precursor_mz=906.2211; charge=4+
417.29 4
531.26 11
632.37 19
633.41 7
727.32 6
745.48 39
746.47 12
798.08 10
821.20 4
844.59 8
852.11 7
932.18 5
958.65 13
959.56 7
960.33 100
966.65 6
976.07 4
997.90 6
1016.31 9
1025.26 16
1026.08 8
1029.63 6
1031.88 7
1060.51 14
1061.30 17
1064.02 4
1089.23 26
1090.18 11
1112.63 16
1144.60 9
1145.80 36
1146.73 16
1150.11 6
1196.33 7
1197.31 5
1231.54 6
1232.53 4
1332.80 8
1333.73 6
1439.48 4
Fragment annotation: 417.29 -> y3+; 531.26 -> y4+; 632.37 -> y5+; 633.41 -> y5+ isotope; 727.32 -> y6-H2O+; 745.48 -> y6+; 746.47 -> y6+ isotope; 844.59 -> y7+; 852.11 -> b9++; 932.18 -> b10++; 958.65 -> y8+; 959.56 -> y8+ isotope; 960.33 -> y18++; 1016.31 -> b12-H2O++; 1025.26 -> b12++; 1029.63 -> y9+; 1060.51 -> b13++ or y20-H2O++; 1089.23 -> b14++; 1144.60 -> y10+; 1145.80 -> b15++; 1196.33 -> b16++; 1231.54 -> y11+; 1232.53 -> y11+ isotope; 1332.80 -> y12+ or b19++; 1439.48 -> b21++
Proposed peptides:
1. [iTRAQ8plex]-IYK[iTRAQ8plex]LNEDM[Oxidation]AC[Carbamidomethyl]SVAGITSDANVLTNELR	99%
PTMs: an iTRAQ 8-plex tag on the N-terminus, an iTRAQ 8-plex tag on K3, oxidation on M8 and carbamidomethylation on C10
Elemental formula: C140[13C]14H257N41[15N]2O52S2
Calculated monoisotopic mass: 3620.8640 Da
Matched intensity: 75%
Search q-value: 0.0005
From protein: Proteasome subunit alpha type-4 (Psma4, P21670)
Residues: 65-91
Neutral mass: 3620.855 Da
Order not shown by the fragments: I1-A9, S11-V12, A13-G14, E25-R27

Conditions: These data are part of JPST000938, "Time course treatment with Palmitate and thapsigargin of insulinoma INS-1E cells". Sample from Rattus rattus. Cleaved with trypsin. The instrument was LTQ Orbitrap Velos, and the fragmentation method was CID. Fragment masses are of low resolution, good to about 0.5 m/z.